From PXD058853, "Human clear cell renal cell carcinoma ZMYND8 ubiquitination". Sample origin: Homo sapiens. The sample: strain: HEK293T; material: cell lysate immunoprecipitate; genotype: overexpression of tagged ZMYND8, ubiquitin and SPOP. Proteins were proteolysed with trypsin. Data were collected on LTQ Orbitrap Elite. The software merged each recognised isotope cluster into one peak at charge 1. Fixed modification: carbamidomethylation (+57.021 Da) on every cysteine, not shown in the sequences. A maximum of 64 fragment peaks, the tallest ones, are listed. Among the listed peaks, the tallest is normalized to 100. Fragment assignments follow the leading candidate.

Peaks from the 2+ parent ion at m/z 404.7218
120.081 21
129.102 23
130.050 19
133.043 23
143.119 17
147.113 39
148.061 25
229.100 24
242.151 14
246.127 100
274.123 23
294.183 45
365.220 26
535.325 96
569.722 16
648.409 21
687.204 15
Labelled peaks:
- immonium F, 120.081
- y1-H2O, 129.102
- a1, 133.043
- y1, 147.113
- internal AVA, 242.151
- a2, 246.127
- b2, 274.123
- y2, 294.183
- y3, 365.220
- y5, 535.325
- y6, 648.409
First choice: CLAVAFK, 99%
Mods: only the fixed ones
Elemental formula: C37H61N9O9S
Calculated mass: 807.4313 Da
Error: -2.8 ppm
Share of listed intensity explained: 79%
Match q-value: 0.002
From protein: Nuclear cap-binding protein subunit 1 (NCBP1, Q09161)
Position in protein: 503-509
Protein's organism: Homo sapiens